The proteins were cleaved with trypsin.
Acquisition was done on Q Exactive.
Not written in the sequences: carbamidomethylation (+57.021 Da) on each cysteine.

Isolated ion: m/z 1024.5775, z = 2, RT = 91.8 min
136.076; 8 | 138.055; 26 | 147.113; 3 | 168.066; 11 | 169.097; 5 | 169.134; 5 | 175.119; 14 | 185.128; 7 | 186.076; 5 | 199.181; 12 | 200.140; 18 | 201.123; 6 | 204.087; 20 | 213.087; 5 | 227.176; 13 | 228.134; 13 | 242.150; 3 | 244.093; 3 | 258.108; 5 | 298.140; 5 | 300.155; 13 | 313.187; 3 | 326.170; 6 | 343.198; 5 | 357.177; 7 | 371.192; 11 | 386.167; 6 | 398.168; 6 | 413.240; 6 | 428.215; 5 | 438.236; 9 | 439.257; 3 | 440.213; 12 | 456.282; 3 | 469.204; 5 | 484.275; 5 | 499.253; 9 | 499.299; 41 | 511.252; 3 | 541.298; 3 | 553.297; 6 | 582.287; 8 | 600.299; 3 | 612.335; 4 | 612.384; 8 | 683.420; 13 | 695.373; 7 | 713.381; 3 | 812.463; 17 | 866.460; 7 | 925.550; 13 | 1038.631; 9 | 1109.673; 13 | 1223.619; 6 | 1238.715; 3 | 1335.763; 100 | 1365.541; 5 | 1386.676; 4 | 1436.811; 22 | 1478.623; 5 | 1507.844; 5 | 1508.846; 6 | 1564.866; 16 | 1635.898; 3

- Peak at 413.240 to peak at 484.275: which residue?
  The observed gap, 71.035, agrees with the residue mass of alanine (A), 71.037.

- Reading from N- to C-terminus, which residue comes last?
  Arginine (R)

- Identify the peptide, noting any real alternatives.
  1. ILADAGATPEALIEALPQVR, probability 99%

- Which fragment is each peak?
  y1 at 175.119, internal LA at 185.128, a2 at 199.181, internal QV-CO at 200.140, b2 at 227.176, internal QV at 228.134, internal DAG at 244.093, internal ADA at 258.108, internal PEA at 298.140, internal LAD at 300.155, internal LADA at 371.192, b4 at 413.240, a5 at 456.282, b5 at 484.275, y4 at 499.299, b6 at 541.298, b7 at 612.335, y5 at 612.384, y6 at 683.420, b8-H2O at 695.373, b8 at 713.381, y7 at 812.463, y8 at 925.550, y9 at 1038.631, y10 at 1109.673, y11 at 1238.715, y12 at 1335.763, y13 at 1436.811, y14 at 1507.844, y14 isotope at 1508.846, y15 at 1564.866, y16 at 1635.898

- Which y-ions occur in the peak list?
  y1, y4, y5, y6, y7, y8, y9, y10, y11, y12, y13, y14, y15 and y16.